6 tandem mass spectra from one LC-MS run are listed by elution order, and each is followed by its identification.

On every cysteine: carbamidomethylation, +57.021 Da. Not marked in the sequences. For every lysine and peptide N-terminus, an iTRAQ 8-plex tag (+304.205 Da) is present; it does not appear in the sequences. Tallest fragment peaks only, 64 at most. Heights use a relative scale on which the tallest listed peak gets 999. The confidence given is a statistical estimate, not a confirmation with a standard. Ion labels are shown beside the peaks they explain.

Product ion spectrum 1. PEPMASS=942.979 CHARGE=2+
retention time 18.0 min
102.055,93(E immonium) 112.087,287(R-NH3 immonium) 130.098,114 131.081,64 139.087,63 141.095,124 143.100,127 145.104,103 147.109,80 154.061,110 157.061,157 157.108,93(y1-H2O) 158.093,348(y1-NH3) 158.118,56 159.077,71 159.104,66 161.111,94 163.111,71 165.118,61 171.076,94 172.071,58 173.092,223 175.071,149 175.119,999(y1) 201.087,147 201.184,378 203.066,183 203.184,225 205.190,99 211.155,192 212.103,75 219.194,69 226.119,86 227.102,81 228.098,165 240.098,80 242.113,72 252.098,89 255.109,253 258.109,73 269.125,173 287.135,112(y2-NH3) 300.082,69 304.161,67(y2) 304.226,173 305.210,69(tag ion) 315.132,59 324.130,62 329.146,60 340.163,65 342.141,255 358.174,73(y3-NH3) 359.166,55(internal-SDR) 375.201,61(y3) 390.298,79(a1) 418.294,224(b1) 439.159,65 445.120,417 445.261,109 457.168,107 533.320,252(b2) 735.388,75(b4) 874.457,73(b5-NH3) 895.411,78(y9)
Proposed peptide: LDSDRVSSASSTAER (confidence 0.99)
Molecular formula: C68[13C]7H129N24[15N]O31; Share of listed intensity explained: 35%; Cleavages seen: 7 of 14

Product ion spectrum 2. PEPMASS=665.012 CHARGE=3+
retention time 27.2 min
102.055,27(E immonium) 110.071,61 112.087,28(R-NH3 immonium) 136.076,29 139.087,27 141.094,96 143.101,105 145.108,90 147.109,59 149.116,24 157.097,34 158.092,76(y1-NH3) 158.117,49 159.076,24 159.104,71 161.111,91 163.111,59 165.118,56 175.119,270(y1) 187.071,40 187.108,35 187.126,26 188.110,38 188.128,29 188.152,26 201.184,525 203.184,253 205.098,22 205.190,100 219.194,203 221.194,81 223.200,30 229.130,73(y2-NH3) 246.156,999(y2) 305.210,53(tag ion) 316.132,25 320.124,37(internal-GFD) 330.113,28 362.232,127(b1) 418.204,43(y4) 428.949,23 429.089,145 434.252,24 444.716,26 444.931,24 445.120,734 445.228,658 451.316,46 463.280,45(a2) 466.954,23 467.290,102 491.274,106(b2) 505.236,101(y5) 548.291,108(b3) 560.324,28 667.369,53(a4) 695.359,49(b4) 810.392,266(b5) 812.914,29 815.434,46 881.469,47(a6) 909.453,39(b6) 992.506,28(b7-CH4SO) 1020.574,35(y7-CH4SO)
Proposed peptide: GEGFDVM[Oxidation]KSGDAR (confidence 0.98)
Molecular formula: C70[13C]14H137N23[15N]2O28S; Share of listed intensity explained: 38%; Cleavages seen: 10 of 12

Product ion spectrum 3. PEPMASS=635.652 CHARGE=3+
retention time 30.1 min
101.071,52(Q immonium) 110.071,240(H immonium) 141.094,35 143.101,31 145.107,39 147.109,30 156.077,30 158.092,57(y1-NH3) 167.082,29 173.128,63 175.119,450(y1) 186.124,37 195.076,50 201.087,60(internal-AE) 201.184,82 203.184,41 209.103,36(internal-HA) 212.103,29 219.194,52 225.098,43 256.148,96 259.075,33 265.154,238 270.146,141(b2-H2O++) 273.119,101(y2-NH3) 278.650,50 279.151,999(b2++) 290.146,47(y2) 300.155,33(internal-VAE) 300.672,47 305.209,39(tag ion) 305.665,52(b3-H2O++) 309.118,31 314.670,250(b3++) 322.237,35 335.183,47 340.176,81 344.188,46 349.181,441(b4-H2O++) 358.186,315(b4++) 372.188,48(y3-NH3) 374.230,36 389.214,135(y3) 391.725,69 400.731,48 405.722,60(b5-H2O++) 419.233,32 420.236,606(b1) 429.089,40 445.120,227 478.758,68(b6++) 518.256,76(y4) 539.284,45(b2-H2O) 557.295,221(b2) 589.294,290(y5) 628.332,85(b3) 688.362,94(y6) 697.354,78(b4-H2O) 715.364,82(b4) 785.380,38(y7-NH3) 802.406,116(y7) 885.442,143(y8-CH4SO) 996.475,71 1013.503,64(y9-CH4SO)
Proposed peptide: DHASIQM[Oxidation]NVAEVDR (confidence 0.99)
Molecular formula: C71[13C]7H129N24[15N]O28S; Share of listed intensity explained: 75%; Cleavages seen: 12 of 13

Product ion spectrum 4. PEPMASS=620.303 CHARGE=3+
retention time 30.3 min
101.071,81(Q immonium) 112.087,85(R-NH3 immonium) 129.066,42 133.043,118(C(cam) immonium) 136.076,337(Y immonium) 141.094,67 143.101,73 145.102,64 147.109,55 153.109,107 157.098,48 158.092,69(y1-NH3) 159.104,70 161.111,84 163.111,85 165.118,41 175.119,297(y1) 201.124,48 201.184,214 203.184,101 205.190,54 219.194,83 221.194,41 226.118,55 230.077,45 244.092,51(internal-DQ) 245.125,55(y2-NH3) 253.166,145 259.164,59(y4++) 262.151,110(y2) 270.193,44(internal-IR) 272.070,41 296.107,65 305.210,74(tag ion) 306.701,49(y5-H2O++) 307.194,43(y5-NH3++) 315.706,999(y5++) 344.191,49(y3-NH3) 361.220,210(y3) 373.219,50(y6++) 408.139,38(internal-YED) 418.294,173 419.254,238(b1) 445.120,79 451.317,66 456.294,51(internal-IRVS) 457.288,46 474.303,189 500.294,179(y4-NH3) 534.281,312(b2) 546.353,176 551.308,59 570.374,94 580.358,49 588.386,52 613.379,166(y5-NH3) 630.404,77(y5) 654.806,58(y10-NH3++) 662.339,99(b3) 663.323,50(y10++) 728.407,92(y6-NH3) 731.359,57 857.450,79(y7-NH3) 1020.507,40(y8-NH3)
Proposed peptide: NDQCYEDIRVSR (confidence 0.98)
Molecular formula: C69[13C]7H123N24[15N]O27S; Share of listed intensity explained: 61%; Cleavages seen: 9 of 11

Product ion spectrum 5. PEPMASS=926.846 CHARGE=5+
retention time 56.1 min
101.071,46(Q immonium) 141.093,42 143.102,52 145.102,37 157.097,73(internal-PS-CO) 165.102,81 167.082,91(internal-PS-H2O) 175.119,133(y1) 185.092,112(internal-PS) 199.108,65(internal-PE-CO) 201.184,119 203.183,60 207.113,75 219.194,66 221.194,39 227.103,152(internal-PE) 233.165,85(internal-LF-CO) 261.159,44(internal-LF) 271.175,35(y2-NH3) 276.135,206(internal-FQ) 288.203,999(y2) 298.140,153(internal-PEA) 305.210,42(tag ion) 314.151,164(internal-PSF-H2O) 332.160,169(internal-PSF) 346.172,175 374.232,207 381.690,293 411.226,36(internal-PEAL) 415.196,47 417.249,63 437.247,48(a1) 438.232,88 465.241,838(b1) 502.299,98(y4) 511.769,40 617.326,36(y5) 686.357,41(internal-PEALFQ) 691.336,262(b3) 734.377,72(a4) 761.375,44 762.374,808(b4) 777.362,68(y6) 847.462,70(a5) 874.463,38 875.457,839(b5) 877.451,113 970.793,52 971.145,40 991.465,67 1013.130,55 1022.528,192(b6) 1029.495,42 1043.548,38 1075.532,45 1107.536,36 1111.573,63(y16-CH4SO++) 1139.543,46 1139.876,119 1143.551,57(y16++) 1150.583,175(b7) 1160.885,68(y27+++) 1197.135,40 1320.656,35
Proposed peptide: CPEALFQPSFLGM[Oxidation]ESCGIHETTFNSIM[Oxidation]KCDVDIR (confidence 0.90)
Molecular formula: C185[13C]14H313N51[15N]2O63S5; Share of listed intensity explained: 73%; Cleavages seen: 12 of 33

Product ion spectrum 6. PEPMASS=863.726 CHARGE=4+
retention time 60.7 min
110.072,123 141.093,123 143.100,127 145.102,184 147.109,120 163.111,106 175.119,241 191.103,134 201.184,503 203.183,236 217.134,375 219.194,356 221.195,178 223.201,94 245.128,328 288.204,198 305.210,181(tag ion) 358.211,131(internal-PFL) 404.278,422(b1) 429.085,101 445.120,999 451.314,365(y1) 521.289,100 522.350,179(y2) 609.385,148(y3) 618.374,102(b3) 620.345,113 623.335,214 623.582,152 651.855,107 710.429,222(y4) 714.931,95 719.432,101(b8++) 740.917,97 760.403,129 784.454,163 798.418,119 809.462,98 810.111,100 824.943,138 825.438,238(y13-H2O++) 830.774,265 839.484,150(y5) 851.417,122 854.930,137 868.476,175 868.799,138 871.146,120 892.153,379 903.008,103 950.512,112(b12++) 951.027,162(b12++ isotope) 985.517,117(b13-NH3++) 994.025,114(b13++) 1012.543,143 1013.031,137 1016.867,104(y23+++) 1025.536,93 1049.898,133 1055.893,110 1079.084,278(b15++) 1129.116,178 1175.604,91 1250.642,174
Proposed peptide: VVDNTTAKEFADSLGVPFLETSAK (confidence 0.90)
Molecular formula: C134[13C]21H251N36[15N]3O48; Share of listed intensity explained: 27%; Cleavages seen: 11 of 23

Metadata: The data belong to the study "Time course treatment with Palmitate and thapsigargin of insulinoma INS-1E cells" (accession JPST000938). Organism(s): Rattus rattus. Conditions of this sample: material: INS-1E insulinoma cells; strain: INS-1E. Proteins were cut into peptides with trypsin. The peptide ions were fragmented by HCD; the mass spectrometer was LTQ Orbitrap Velos.